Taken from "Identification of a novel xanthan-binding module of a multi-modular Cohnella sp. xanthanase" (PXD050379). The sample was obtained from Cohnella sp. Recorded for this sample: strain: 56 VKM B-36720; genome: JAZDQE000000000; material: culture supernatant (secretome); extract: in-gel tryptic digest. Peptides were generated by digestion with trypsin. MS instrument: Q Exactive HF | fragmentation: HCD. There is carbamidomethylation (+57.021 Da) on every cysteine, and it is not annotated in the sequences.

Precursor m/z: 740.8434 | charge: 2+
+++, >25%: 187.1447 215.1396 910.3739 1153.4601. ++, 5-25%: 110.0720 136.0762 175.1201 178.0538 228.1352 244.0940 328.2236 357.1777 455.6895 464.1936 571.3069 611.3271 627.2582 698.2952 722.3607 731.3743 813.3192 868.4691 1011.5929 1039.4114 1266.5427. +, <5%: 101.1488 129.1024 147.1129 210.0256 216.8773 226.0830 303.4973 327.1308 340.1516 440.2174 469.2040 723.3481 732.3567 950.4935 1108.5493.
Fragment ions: y1 at 175.1201, y3 at 464.1936, y4 at 627.2582, y5 at 698.2952, y6 at 813.3192, y7 at 910.3739, y7²⁺ at 455.6895, y8 at 1039.4114, y9 at 1153.4601, y10 at 1266.5427, b2 at 215.1396, b3 at 328.2236, b5 at 571.3069, a2 at 187.1447, internal NE-H2O at 226.0830, internal LN at 228.1352, internal NE at 244.0940, internal LNE at 357.1777, imm Y at 136.0762
Rank 1: TLLNEPDAYCER (confident, 99%)
PTMs: only the fixed ones
Calculated mass: 1479.6664 Da
Cleavages seen: 9 of 11
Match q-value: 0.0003
Observed mass: 1479.672 Da